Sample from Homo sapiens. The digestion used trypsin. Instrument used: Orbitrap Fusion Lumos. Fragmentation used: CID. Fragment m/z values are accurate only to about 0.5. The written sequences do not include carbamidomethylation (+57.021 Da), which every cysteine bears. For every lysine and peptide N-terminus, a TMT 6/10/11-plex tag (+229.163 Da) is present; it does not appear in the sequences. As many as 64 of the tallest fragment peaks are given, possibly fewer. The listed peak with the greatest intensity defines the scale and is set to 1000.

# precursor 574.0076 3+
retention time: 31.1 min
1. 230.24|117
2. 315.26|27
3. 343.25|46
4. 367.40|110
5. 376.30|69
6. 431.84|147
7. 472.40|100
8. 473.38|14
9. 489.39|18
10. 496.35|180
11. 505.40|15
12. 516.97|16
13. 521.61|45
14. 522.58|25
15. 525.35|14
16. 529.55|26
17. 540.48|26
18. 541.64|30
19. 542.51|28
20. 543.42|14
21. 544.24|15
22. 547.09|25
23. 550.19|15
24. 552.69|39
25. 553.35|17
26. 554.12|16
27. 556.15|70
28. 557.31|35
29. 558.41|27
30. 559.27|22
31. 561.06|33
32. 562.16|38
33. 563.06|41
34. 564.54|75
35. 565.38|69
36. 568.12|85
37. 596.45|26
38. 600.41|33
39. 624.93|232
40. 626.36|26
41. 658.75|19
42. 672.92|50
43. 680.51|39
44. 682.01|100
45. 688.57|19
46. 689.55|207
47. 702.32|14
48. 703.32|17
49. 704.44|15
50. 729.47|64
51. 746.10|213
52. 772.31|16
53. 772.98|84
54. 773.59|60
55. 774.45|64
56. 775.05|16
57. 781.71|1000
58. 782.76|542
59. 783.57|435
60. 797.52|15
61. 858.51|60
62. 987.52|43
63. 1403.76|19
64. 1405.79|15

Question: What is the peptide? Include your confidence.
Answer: QLEEEEKK
Probability correct: 0.98

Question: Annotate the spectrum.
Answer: 367.40 is y2^2+, 376.30 is y1, 431.84 is y3^2+, 496.35 is y4^2+, 561.06 is y5^2+, 568.12 is p-H2O^3+, 600.41 is b3, 682.01 is y7^2+, 729.47 is b4, 858.51 is b5, 987.52 is b6

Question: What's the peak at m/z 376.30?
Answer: The m/z 376.30 peak is y1, meaning the last residue (K), charge 1+.

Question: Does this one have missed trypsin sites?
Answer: 1, located after K7.

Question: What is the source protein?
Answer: M-phase phosphoprotein 6 (MPHOSPH6, Q99547), residues 30 to 37.

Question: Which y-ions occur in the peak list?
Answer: y1, y2, y3, y4, y5 and y7.